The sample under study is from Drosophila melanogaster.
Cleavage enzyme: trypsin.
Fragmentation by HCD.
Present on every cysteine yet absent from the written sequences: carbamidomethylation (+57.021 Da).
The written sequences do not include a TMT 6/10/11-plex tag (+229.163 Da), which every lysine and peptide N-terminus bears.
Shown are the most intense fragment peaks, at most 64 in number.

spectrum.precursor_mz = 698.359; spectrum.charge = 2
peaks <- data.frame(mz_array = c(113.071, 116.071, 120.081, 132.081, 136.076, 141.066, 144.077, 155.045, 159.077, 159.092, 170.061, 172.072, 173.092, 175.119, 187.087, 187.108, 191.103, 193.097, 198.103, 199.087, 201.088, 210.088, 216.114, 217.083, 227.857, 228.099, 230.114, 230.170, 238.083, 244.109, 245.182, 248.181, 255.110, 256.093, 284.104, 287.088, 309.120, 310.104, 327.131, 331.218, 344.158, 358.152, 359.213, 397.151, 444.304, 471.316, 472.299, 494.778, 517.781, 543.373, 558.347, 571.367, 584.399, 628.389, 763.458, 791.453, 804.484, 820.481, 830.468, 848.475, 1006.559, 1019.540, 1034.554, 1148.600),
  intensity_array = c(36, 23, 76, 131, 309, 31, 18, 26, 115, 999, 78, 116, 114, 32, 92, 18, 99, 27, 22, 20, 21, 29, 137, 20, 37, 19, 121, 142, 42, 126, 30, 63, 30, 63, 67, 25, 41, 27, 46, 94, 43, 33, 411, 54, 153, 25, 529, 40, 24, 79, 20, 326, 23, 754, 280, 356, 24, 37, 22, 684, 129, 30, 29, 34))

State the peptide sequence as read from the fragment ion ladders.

Given a precursor m/z of 698.359 and a charge of 2+, the neutral mass equals 1394.703 Da.

We read the b series from the N-terminus, starting from a proton (1.007):
b1 359.213: +358.206 = E with the terminal +229.16
b2 472.299: +113.086 = L/I
b3 571.367: +99.068 = V
b4 628.389: +57.022 = G
b5 791.453: +163.064 = Y
b6 848.475: +57.022 = G
b7 1034.554: +186.079 = W
b8 1148.600: +114.046 = N
The last b ion falls 229.10 short of MH+ minus water, which corresponds to perhaps Q + T (order unknown)

These singly charged ions give only part of the sequence: ELVGYGWN[gap 229.10]. Each L may be isoleucine.

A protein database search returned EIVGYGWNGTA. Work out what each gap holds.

229.10 = GTA (calculated 229.106)
Calculated mass 1394.703 Da; observed 1394.703 Da.

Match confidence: firm
Fragment annotation:
136.076: Y immonium
141.066: internal GT-18
144.077: internal NG-28
159.077: internal GT
159.092: W immonium
172.072: internal NG
173.092: y2-18
191.103: y2
216.114: internal GW-28
230.114: y3-18
230.170: cleaved tag
244.109: internal GW
331.218: a1
344.158: y4-18
358.152: internal GWN
359.213: b1
444.304: a2
472.299: b2
543.373: a3
571.367: b3
628.389: b4
763.458: a5
791.453: b5
820.481: a6
830.468: b6-18
848.475: b6
1006.559: a7
1034.554: b7
1148.600: b8